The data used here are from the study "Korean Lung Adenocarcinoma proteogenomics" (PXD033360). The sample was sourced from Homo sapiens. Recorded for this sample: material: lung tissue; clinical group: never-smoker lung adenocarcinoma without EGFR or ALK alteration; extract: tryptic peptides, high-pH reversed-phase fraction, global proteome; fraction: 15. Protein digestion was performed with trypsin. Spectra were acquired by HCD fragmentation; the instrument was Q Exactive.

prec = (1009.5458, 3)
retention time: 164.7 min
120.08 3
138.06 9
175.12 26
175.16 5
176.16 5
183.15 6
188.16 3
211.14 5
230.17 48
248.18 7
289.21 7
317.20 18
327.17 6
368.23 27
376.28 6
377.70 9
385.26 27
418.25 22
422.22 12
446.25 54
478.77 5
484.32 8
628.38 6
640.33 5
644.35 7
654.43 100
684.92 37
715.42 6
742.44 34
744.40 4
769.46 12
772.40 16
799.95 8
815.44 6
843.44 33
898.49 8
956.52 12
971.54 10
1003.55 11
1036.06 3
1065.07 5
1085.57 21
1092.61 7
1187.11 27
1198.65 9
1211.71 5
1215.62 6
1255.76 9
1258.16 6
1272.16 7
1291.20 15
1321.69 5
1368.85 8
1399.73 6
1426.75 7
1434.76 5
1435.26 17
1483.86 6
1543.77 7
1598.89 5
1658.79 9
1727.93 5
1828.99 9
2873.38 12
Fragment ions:
| m/z | ion |
|---|---|
| 175.12 | y1 +R |
| 385.26 | y3 +PL |
| 484.32 | y4 +V |
| 654.43 | y6 +GI |
| 769.46 | y7 +D |
| 898.49 | y8 +E |
| 1255.76 | y9 +K(+229.16) |
| 628.38 | y9++ |
| 1368.85 | y10 +I |
| 684.92 | y10++ |
| 1483.86 | y11 +D |
| 742.44 | y11++ |
| 1598.89 | y12 +D |
| 799.95 | y12++ |
| 1727.93 | y13 +E |
| 1828.99 | y14 +T |
| 971.54 | y15++ +L |
| 1036.06 | y16++ +E |
| 1092.61 | y17++ +L |
| 1291.20 | y21++ |
| 317.20 | b1 +(+229.16)-S |
| 446.25 | b2 +E |
| 644.35 | b4 +PT |
| 772.40 | b5 +Q |
| 843.44 | b6 +A |
| 956.52 | b7 +L |
| 1085.57 | b8 +E |
| 1198.65 | b9 +L |
| 1543.77 | b12 +TED |
| 1658.79 | b13 +D |
| 1065.07 | b15++ +IK(+229.16) |
| 1187.11 | b17++ +ED |
| 1215.62 | b18++ +G |
| 1272.16 | b19++ +I |
| 1321.69 | b20++ +V |
| 368.23 | y3-NH3 |
| 289.21 | a1 |
| 418.25 | a2 |
| 815.44 | a6 |
| 1003.55 | precursor-H2O+++ |
| 183.15 | PL-CO internal |
| 211.14 | PL internal |
| 327.17 | PTQ internal |
| 640.33 | PTQALE internal |
| 715.42 | DIK(+229.16)E internal |
| 230.17 | intact tag |
Sequences that fit: {"(+229.16)-SEPTQALELTEDDIK(+229.16)EDGIVPLR": "99%"}
Molecular formula: C126[13C]8H222N30[15N]2O46 | Monoisotopic mass: 3025.6225 Da | Mass error: -2.3 ppm | Share of listed intensity explained: 85% | Bonds covered: 20 of 22 | Measured neutral mass: 3025.616 Da